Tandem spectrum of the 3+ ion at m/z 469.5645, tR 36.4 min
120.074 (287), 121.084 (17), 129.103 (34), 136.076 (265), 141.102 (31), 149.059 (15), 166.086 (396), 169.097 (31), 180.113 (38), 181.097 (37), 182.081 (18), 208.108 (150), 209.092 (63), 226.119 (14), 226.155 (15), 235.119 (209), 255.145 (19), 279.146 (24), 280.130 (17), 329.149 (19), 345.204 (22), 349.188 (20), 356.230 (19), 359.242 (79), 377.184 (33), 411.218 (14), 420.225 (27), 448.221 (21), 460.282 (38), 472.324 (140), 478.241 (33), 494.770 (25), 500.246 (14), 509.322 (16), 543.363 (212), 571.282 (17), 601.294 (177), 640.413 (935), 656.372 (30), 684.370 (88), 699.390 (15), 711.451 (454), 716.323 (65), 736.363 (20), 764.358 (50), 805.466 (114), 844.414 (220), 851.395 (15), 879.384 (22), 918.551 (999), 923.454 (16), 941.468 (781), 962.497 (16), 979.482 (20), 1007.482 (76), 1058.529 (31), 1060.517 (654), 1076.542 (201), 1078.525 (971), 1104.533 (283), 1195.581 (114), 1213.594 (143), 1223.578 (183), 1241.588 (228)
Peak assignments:
- 136.076: imm. Y
- 166.086: y(1)
- 235.119: b(2)
- 329.149: y(2)
- 345.204: b(3)-18
- 478.241: b(4)
- 1060.517: b(9)-18
- 1078.525: b(9)
- 1213.594: a(10)
- 1223.578: b(10)-18
- 1241.588: b(10)
Call: HPKDIRESDYF
Chance of being right: 90%
Formula: C63H91N17O20 | Precursor mass error: +6.4 ppm | Intensity explained: 33% | Bonds covered: 4 of 10 | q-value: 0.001 | Protein match: Dolichyl-diphosphooligosaccharide--protein glycosyltransferase subunit STT3B (STT3B, Q8TCJ2) | Protein positions: 686-696 | Organism: Homo sapiens | Measured neutral mass: 1405.672 Da | Residues the ladder does not order: H1-P2, K3-D4, I5-D9

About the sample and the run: The sample under study is from Homo sapiens. Conditions of this sample: strain: C1R.B*35:01; material: B-lymphoblastoid cells; genotype: transfected with HLA-B*35:01; treatment: uninfected; extract: HLA class I peptides immunopurified with W6/32 antibody; fraction: pool 6. The samples were not digested with a protease. Run on Q Exactive.